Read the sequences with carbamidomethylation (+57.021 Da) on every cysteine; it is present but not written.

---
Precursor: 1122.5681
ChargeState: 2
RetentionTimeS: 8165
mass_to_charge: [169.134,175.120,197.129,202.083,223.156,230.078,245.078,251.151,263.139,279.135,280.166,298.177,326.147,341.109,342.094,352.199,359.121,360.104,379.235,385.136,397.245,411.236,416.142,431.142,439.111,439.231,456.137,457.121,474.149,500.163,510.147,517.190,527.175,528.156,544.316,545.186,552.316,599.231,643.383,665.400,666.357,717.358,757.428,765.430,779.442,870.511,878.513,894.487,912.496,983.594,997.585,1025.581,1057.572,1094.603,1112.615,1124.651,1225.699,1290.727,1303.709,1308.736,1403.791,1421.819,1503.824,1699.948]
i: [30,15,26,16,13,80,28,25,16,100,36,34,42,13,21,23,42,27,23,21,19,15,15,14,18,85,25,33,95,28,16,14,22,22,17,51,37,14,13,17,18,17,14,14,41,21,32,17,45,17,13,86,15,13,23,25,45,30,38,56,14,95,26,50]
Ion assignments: 202.08 a2 | 230.08 b2 | 279.14 y2 | 280.17 int PVT-H2O | 298.18 int PVT | 326.15 int STH | 341.11 b3-H2O | 342.09 b3-NH3 | 352.20 int THI | 359.12 b3 | 360.10 int DED | 397.25 int PVTV | 431.14 int DEDA | 439.23 int ISTH | 456.14 b4-H2O | 457.12 b4-NH3 | 474.15 b4 | 517.19 a5 | 527.18 b5-H2O | 528.16 b5-NH3 | 544.32 int PVTVF | 545.19 b5 | 643.38 int PVTVFV | 717.36 y6 | 1057.57 y9 | 1303.71 y11 | 1503.82 y13 | 1699.95 y15
Candidates, best first:
  NDEDAPVTVFVNLISTHIPY (very likely)
Error: +4.7 ppm
Explained intensity: 50%
Backbone bonds with an ion: 9 of 19
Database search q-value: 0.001
Protein: Type 2 DNA topoisomerase 6 subunit B (top6B, A0A2L1C7T4)
Residues: 567-586
Protein's organism: Methanococcus maripaludis
Neutral mass: 2243.122 Da
Peptide ends: one end was not made by the enzyme

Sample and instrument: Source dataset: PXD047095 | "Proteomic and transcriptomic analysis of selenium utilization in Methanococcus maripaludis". Species sampled: Methanococcus maripaludis. Sample conditions: strain: JJ (DSM 2067); genome: CP026606; material: cells; medium: McSe medium. Proteins were proteolysed with trypsin. Precursors were fragmented using HCD; instrument: Q Exactive.